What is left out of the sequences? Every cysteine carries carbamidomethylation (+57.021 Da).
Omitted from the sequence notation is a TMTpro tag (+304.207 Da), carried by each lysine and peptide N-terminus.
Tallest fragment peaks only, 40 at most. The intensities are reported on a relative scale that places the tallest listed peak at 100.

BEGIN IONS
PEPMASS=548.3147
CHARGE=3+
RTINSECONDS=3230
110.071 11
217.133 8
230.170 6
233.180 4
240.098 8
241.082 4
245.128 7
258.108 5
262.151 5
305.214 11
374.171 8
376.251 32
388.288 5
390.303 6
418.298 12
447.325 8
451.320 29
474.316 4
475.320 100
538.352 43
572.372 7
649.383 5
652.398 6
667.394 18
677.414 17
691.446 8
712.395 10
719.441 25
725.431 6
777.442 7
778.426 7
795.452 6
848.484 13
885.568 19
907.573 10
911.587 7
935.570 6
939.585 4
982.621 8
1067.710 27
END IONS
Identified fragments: 451.320 y1, 538.352 y2, 667.394 y3, 795.452 y4, 376.251 b1, 475.320 b2, 572.372 b3, 719.441 b4, 848.484 b5, 649.383 y3-H2O, 777.442 y4-H2O, 778.426 y4-NH3, 447.325 a2, 691.446 a4, 217.133 PF-CO internal, 240.098 EQ-H2O internal, 245.128 PF internal, 258.108 EQ internal, 374.171 PFE internal, 305.214 tag ion
Call: AVPFEQESK (0.99)
Theoretical neutral mass: 1641.9223 Da; Precursor mass error: -0.0 ppm; Bonds covered: 8 of 8; Protein: Metabotropic glutamate receptor 2 (Grm2, P31421); Position in protein: 369-377; Neutral mass: 1641.922 Da

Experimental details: The specimen is from Rattus norvegicus. Sample conditions: material: hippocampus; time: aged (70 weeks old at start); tmt mix: ethanol gavage and water gavage rats; fraction: 24. Proteins were cut into peptides with trypsin. Instrument | Q Exactive HF.